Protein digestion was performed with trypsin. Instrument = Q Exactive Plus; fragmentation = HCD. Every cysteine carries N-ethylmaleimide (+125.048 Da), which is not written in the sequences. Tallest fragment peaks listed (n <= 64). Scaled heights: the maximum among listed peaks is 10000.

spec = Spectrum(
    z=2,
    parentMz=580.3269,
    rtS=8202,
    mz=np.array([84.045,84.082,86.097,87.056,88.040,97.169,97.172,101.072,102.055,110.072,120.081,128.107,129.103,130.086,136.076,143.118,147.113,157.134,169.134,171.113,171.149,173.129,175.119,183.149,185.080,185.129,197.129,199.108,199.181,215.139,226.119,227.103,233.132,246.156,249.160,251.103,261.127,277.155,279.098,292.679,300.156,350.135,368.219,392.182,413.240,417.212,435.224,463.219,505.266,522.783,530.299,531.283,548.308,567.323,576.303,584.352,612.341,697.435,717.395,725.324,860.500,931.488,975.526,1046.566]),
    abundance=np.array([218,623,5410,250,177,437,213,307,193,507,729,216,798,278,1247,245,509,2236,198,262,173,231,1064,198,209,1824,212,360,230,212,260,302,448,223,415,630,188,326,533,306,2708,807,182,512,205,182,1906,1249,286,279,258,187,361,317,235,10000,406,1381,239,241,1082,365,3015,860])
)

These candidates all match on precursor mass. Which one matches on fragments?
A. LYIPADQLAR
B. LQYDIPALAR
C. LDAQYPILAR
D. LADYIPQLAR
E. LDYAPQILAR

Option: D; peptide: LADYIPQLAR. Per candidate, the matched b and y ions number 4 for A, 3 for B, 5 for C, 12 for D and 6 for E.

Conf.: near certain, 99%
Annotation: y1 at 175.119 | y2 at 246.156 | y5 at 584.352 | y5^2 at 292.679 | y6 at 697.435 | y7 at 860.500 | y8 at 975.526 | y9 at 1046.566 | b2 at 185.129 | b3 at 300.156 | b4 at 463.219 | b5 at 576.303 | y5-NH3 at 567.323 | a2 at 157.134 | a4 at 435.224 | a5 at 548.308 | int. PQ at 226.119 | int. YI-CO at 249.160 | int. DY-CO at 251.103 | int. YI at 277.155 | int. DY at 279.098 | int. ADY at 350.135 | int. DYI at 392.182 | immonium Q-NH3 at 84.045 | immonium L/I at 86.097 | immonium D at 88.040 | immonium Q at 101.072 | immonium Y at 136.076